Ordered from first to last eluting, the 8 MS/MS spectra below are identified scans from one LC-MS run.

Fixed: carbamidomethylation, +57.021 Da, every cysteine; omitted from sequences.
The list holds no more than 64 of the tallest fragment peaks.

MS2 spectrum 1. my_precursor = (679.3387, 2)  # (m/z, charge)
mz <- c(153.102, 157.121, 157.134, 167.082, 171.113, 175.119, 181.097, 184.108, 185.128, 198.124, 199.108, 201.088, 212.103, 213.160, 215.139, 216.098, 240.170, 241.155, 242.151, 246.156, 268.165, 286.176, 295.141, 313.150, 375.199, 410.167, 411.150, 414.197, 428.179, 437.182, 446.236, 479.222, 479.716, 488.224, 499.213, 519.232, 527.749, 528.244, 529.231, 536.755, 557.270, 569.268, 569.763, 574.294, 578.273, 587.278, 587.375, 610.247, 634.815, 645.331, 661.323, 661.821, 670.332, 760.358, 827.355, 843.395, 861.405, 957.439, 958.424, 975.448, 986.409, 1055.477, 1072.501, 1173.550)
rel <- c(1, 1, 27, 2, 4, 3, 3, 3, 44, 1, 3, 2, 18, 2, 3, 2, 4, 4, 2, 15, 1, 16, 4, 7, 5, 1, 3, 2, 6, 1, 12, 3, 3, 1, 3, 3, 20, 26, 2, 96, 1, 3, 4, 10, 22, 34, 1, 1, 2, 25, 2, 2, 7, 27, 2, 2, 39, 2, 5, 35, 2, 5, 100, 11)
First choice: ALTPNTDAQAEAR [very high, 99%]
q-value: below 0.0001
Interpreted peaks:
m/z 175.119: y1
m/z 246.156: y2
m/z 375.199: y3
m/z 446.236: y4
m/z 574.294: y5
m/z 645.331: y6
m/z 760.358: y7
m/z 861.405: y8
m/z 975.448: y9
m/z 488.224: y9^2+
m/z 1072.501: y10
m/z 536.755: y10^2+
m/z 1173.550: y11
m/z 587.278: y11^2+
m/z 185.128: b2
m/z 286.176: b3
m/z 557.270: y5-NH3
m/z 843.395: y8-H2O
m/z 957.439: y9-H2O
m/z 958.424: y9-NH3
m/z 479.222: y9-H2O^2+
m/z 479.716: y9-NH3^2+
m/z 1055.477: y10-NH3
m/z 527.749: y10-H2O^2+
m/z 528.244: y10-NH3^2+
m/z 578.273: y11-H2O^2+
m/z 634.815: y12-H2O^2+
m/z 268.165: b3-H2O
m/z 157.134: a2
m/z 670.332: parent-H2O^2+
m/z 171.113: internal-TP-CO
m/z 181.097: internal-TP-H2O
m/z 184.108: internal-PN-CO
m/z 199.108: internal-TP
m/z 201.088: internal-AE
m/z 212.103: internal-PN
m/z 215.139: internal-LT
m/z 216.098: internal-NT
m/z 295.141: internal-TPN-H2O
m/z 313.150: internal-TPN
m/z 414.197: internal-TPNT
m/z 428.179: internal-PNTD
m/z 499.213: internal-PNTDA

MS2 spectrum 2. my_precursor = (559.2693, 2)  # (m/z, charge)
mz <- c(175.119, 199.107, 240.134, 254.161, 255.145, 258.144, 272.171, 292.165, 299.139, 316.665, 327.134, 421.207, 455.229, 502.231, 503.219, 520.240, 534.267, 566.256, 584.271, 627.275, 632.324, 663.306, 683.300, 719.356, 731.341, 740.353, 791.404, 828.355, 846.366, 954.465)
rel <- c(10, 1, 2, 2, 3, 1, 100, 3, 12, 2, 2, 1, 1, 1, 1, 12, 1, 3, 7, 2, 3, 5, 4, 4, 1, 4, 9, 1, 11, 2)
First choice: YYKEFDPR [very high, 99%]
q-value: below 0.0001
Interpreted peaks:
m/z 175.119: y1
m/z 272.171: y2
m/z 534.267: y4
m/z 663.306: y5
m/z 791.404: y6
m/z 954.465: y7
m/z 327.134: b2
m/z 455.229: b3
m/z 584.271: b4
m/z 731.341: b5
m/z 846.366: b6
m/z 254.161: y2-H2O
m/z 255.145: y2-NH3
m/z 566.256: b4-H2O
m/z 828.355: b6-H2O
m/z 299.139: a2
m/z 240.134: internal-KE-H2O
m/z 258.144: internal-KE
m/z 292.165: internal-YK
m/z 421.207: internal-YKE
m/z 520.240: internal-KEFD

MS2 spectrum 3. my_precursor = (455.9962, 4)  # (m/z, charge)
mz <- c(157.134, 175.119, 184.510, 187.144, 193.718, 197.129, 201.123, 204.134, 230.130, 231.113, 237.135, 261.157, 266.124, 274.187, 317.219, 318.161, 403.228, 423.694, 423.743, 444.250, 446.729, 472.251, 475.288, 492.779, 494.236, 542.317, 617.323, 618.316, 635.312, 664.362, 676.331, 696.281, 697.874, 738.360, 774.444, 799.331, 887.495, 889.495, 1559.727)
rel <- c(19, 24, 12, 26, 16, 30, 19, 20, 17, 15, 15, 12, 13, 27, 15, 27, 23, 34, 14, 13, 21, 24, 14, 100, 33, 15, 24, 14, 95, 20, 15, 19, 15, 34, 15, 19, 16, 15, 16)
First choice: VHQEPFVPNNVKDIGK [high, 90%]
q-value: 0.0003
Interpreted peaks:
m/z 204.134: y2
m/z 317.219: y3
m/z 887.495: y8
m/z 444.250: y8^2+
m/z 492.779: y9^2+
m/z 542.317: y10^2+
m/z 664.362: y12^2+
m/z 237.135: b2
m/z 494.236: b4
m/z 738.360: b6

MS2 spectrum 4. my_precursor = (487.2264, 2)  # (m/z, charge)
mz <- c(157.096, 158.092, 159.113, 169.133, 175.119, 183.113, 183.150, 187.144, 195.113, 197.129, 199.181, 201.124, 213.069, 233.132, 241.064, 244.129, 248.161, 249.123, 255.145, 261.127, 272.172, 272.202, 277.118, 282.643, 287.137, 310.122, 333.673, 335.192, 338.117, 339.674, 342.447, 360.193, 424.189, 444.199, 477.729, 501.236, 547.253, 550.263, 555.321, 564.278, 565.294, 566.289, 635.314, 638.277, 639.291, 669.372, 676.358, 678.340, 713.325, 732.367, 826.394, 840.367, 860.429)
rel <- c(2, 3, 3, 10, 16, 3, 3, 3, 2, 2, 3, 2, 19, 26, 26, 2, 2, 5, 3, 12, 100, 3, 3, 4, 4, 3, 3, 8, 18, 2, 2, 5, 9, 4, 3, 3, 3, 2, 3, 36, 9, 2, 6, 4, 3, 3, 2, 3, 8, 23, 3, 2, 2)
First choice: M[Oxidation]LYYDPR [very high, 99%]
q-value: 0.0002
Interpreted peaks:
m/z 175.119: y1
m/z 272.172: y2
m/z 550.263: y4
m/z 713.325: y5
m/z 261.127: b2
m/z 424.189: b3
m/z 158.092: y1-NH3
m/z 255.145: y2-NH3
m/z 197.129: b2-CH4SO
m/z 360.193: b3-CH4SO
m/z 638.277: b5-CH4SO
m/z 233.132: a2

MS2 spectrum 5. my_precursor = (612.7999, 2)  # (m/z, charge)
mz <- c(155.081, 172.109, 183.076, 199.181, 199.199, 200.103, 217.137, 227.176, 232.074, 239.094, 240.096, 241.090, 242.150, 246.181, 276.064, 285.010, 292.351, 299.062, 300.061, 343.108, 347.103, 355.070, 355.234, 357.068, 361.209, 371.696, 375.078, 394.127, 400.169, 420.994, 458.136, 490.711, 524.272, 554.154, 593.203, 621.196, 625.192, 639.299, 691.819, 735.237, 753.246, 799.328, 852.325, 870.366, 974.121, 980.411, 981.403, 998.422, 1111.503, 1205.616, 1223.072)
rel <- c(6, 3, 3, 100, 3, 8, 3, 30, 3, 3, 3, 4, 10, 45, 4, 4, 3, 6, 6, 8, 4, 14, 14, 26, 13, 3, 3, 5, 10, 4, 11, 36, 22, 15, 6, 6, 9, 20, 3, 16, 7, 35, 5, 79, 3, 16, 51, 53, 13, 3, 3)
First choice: LLQACDYDVK [very high, 99%]
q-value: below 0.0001
Interpreted peaks:
m/z 246.181: y2
m/z 361.209: y3
m/z 524.272: y4
m/z 639.299: y5
m/z 799.328: y6
m/z 400.169: y6^2+
m/z 870.366: y7
m/z 998.422: y8
m/z 1111.503: y9
m/z 227.176: b2
m/z 355.234: b3
m/z 980.411: y8-H2O
m/z 981.403: y8-NH3
m/z 490.711: y8-H2O^2+
m/z 199.181: a2
m/z 172.109: internal-QA-CO
m/z 200.103: internal-QA
m/z 232.074: internal-AC
m/z 242.150: internal-LQ
m/z 276.064: internal-CD
m/z 347.103: internal-ACD
m/z 394.127: internal-DYD
m/z 554.154: internal-CDYD

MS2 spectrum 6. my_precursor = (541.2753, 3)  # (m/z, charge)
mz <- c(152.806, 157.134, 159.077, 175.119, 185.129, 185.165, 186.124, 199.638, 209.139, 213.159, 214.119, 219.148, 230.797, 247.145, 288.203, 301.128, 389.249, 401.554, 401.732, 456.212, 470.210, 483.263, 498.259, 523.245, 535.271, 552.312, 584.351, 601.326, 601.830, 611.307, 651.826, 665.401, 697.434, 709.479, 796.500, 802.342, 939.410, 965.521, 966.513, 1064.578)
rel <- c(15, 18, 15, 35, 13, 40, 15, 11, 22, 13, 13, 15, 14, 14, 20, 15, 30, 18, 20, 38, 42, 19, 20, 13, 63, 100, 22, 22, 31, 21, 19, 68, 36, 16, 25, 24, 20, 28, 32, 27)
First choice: EGAYHVYHLYTLR [very high, 99%]
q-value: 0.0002
Interpreted peaks:
m/z 175.119: y1
m/z 288.203: y2
m/z 389.249: y3
m/z 552.312: y4
m/z 665.401: y5
m/z 401.732: y6^2+
m/z 965.521: y7
m/z 483.263: y7^2+
m/z 1064.578: y8
m/z 601.326: y9^2+
m/z 498.259: y12^3+
m/z 186.124: y3-H2O^2+
m/z 802.342: b7-H2O
m/z 939.410: b8-H2O
m/z 470.210: b8-H2O^2+
m/z 159.077: a2
m/z 535.271: parent-H2O^3+
m/z 301.128: internal-YH
m/z 601.830: y9^2+ 13C

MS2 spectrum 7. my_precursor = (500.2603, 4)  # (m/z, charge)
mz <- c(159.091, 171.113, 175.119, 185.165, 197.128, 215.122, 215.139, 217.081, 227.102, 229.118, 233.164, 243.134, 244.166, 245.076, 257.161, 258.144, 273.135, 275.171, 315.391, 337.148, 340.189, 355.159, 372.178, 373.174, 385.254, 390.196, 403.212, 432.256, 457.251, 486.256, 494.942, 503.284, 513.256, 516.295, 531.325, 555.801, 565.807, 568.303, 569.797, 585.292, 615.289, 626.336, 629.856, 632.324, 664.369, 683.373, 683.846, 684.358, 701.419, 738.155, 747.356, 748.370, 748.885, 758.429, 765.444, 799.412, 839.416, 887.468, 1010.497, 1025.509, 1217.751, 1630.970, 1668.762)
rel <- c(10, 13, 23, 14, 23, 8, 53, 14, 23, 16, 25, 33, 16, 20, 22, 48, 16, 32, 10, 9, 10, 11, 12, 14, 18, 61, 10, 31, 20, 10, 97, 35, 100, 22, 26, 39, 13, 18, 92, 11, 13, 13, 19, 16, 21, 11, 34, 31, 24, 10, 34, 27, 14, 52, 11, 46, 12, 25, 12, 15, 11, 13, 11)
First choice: KYLQEHPELIDEIDQK [very high, 99%]
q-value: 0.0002
Interpreted peaks:
m/z 275.171: y2
m/z 390.196: y3
m/z 503.284: y4
m/z 632.324: y5
m/z 747.356: y6
m/z 799.412: b6
m/z 1025.509: b8
m/z 513.256: b8^2+
m/z 569.797: b9^2+
m/z 626.336: b10^2+
m/z 683.846: b11^2+
m/z 748.370: b12^2+
m/z 257.161: y2-H2O
m/z 258.144: y2-NH3
m/z 373.174: y3-NH3
m/z 486.256: y4-NH3
m/z 615.289: y5-NH3
m/z 340.189: internal-PEL

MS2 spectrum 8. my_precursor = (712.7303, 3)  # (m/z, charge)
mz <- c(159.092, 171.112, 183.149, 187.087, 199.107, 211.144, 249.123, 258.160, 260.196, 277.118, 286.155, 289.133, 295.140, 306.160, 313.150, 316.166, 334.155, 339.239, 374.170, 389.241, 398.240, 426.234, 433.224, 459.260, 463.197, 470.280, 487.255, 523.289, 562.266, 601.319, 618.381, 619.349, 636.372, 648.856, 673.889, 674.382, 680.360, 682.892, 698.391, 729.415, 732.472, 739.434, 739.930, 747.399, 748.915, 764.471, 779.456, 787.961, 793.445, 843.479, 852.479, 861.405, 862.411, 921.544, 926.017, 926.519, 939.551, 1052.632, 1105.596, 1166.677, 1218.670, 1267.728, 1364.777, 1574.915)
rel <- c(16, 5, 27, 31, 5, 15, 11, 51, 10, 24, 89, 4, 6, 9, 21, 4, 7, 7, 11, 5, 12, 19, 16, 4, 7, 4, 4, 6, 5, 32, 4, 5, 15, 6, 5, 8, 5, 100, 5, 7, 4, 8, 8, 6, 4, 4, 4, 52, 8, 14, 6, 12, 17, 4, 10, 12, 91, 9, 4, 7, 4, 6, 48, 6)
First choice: VWFEPLPTNIPLKPDELK [very high, 99%]
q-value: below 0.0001
Interpreted peaks:
m/z 260.196: y2
m/z 389.241: y3
m/z 601.319: y5
m/z 729.415: y6
m/z 939.551: y8
m/z 470.280: y8^2+
m/z 1052.632: y9
m/z 1166.677: y10
m/z 1267.728: y11
m/z 1364.777: y12
m/z 682.892: y12^2+
m/z 739.434: y13^2+
m/z 1574.915: y14
m/z 787.961: y14^2+
m/z 852.479: y15^2+
m/z 926.017: y16^2+
m/z 286.155: b2
m/z 433.224: b3
m/z 562.266: b4
m/z 921.544: y8-H2O
m/z 673.889: y12-H2O^2+
m/z 674.382: y12-NH3^2+
m/z 843.479: y15-H2O^2+
m/z 258.160: a2
m/z 171.112: internal-PT-CO
m/z 183.149: internal-PL-CO
m/z 199.107: internal-PT
m/z 211.144: internal-PL
m/z 249.123: internal-FE-CO
m/z 277.118: internal-FE
m/z 295.140: internal-PTN-H2O
m/z 306.160: internal-WF-CO
m/z 313.150: internal-PTN
m/z 334.155: internal-WF
m/z 339.239: internal-PLK
m/z 374.170: internal-FEP
m/z 426.234: internal-LPTN
m/z 463.197: internal-WFE
m/z 487.255: internal-FEPL
m/z 523.289: internal-PLPTN
m/z 636.372: internal-PLPTNI
m/z 680.360: internal-PLKPDE
m/z 159.092: Imm-W
m/z 739.930: y13^2+ 13C
m/z 926.519: y16^2+ 13C

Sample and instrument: The specimen is from Aquifex aeolicus. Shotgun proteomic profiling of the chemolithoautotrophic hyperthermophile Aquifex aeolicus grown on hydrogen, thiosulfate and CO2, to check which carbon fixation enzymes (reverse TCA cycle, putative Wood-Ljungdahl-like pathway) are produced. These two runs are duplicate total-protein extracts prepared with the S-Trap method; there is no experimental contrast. The peptides result from digestion with trypsin. Peptides were fragmented with HCD and the spectra were recorded on Q Exactive.